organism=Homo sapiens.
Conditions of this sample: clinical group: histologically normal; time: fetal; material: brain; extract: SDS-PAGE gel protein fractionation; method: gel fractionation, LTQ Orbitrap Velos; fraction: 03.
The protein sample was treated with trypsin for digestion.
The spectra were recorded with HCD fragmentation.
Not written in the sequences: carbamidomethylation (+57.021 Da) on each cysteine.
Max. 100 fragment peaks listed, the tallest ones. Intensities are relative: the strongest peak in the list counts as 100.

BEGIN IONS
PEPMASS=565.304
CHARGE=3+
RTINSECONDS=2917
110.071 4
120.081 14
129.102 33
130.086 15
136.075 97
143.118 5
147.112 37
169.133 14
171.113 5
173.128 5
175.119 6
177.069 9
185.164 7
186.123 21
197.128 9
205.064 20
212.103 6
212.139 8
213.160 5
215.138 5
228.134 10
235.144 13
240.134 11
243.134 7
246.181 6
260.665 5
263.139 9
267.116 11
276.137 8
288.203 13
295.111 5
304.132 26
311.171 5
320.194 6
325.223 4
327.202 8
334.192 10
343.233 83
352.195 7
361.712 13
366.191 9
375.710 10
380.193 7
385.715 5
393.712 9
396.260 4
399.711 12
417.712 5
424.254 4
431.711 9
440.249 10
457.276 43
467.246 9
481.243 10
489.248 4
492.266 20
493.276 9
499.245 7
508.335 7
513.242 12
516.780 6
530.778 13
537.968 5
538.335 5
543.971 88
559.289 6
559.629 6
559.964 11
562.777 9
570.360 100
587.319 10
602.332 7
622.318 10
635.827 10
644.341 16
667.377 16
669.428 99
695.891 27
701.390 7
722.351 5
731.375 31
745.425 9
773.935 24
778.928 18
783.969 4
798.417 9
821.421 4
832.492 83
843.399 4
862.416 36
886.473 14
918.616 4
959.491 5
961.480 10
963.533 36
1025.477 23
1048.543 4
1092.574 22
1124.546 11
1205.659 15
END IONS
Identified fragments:
mz,ion
147.112,y(1)+
246.181,y(2)+
343.233,y(3)+
457.276,y(4)+
570.360,y(5)+
669.428,y(6)+
832.492,y(7)+
963.533,y(8)+
1092.574,y(9)+
1205.659,y(10)+
667.377,y(11)++
695.891,y(12)++
745.425,y(13)++
773.935,y(14)++
205.064,b(2)+
304.132,b(3)+
489.248,b(5)+
602.332,b(6)+
731.375,b(7)+
366.191,b(7)++
862.416,b(8)+
431.711,b(8)++
1025.477,b(9)+
513.242,b(9)++
1124.546,b(10)+
562.777,b(10)++
129.102,y(1)-H2O+
130.086,y(1)-NH3+
325.223,y(3)-H2O+
440.249,y(4)-NH3+
240.134,b(3)-CH4SO+
538.335,b(6)-CH4SO+
798.417,b(8)-CH4SO+
961.480,b(9)-CH4SO+
177.069,a(2)+
276.137,a(3)+
543.971,p-CH4SO+++
559.629,p-NH3+++
169.133,int PV-CO
185.164,int VL-CO
186.123,int GK
197.128,int PV
212.103,int NP
213.160,int VL
215.138,int LE-CO
228.134,int LN
235.144,int YV-CO
243.134,int LE
263.139,int YV
267.116,int MY-CO
295.111,int MY
311.171,int NPV
327.202,int VLN
424.254,int VLNP
136.075,Y immonium
559.964,p-NH3+++ iso1
Candidate sequences:
- M(ox)GVGKLEMYVLNPVK (prob. 99%)
Monoisotopic mass: 1692.8943 Da
Intensity explained: 78%
Source protein: Microtubule-associated protein 1B (MAP1B, P46821)
Neutral mass: 1692.890 Da